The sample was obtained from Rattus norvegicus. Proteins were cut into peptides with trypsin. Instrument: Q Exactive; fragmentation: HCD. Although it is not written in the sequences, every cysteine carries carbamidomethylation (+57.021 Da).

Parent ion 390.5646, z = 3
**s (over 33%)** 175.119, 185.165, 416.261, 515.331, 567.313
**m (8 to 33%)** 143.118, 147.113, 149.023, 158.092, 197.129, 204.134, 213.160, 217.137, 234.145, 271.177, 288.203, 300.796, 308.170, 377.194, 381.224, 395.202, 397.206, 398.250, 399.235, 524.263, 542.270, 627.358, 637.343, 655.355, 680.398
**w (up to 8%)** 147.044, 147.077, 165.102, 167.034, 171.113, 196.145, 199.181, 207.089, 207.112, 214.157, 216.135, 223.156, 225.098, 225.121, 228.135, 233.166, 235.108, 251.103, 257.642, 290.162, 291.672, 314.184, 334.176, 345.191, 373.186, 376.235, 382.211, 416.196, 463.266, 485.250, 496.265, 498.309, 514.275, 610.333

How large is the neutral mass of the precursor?
Applying (m/z − 1.00728) × 3 yields 1168.672 Da.

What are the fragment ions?
y1+ +R	175.12
y2+ +I	288.20
y3+ +Q	416.26
y4+ +V	515.33
b2+ +GL	171.11
b3+ +H	308.17
b4+ +S	395.20
b5+ +F	542.27
b6+ +L	655.36
y1-NH3+	158.09
y2-NH3+	271.18
y3-H2O+	398.25
y3-NH3+	399.24
y4-NH3+	498.31
b3-H2O+	290.16
b4-H2O+	377.19
b5-H2O+	524.26
b6-H2O+	637.34
a2+	143.12
a5+	514.28
a6+	627.36
int. LV-CO	185.17
int. HS-H2O	207.09
int. SF-CO	207.11
int. LV	213.16
int. HS	225.10
int. VQ	228.14
int. SF	235.11
int. LHSF	485.25

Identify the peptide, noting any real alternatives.
GLHSFLVQIR 99%

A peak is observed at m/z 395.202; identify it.
Peak m/z 395.202 -> b4+: the first 4 residues (GLHS), charge 1+.

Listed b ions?
b2, b3, b4, b5 and b6.

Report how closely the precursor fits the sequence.
Referenced to the computed m/z of 390.5645, the error is +0.3 ppm.

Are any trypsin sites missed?
Count: 0.